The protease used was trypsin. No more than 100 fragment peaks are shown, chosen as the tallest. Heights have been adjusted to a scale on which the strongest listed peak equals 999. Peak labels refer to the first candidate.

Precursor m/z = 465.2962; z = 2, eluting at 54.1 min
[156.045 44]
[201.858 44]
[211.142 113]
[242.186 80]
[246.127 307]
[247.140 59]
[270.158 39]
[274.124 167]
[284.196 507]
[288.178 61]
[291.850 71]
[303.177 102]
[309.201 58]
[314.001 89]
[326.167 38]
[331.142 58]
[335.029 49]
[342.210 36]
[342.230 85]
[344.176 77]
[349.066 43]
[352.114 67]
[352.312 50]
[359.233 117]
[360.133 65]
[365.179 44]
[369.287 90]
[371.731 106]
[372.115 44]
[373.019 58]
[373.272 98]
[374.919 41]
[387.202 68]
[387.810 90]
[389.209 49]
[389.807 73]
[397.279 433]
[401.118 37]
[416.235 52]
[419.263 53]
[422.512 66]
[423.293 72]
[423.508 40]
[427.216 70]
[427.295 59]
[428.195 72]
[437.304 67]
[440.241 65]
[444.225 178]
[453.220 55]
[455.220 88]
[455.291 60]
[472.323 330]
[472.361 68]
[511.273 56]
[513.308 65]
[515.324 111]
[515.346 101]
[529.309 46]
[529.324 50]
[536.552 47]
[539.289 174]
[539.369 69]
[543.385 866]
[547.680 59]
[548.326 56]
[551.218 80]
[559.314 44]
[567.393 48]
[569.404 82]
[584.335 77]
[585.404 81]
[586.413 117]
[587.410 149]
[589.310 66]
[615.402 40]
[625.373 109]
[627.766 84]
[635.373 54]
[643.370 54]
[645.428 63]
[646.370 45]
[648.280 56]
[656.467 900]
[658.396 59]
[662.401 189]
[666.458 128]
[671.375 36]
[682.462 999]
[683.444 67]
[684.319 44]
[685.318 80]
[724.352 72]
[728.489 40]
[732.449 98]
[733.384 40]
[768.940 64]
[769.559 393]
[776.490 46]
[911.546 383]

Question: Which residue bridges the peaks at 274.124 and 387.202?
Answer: Gap of 113.078 observed, consistent with residue mass 113.084 for leucine or isoleucine (L/I).

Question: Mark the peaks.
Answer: 242.186 -> y2-H2O; 246.127 -> a2; 274.124 -> b2; 284.196 -> int. LIG; 387.202 -> b3; 397.279 -> int. LIGI; 444.225 -> b4; 543.385 -> y5; 656.467 -> y6; 769.559 -> y7

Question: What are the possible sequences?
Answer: {"C[+57.0215]LIGIIIK": 0.90}

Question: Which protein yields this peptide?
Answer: Condensin-2 complex subunit G2 (NCAPG2, Q86XI2), residues 1047 to 1054.

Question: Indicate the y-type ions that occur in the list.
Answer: y5, y6 and y7.

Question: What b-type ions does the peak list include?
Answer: b2, b3 and b4.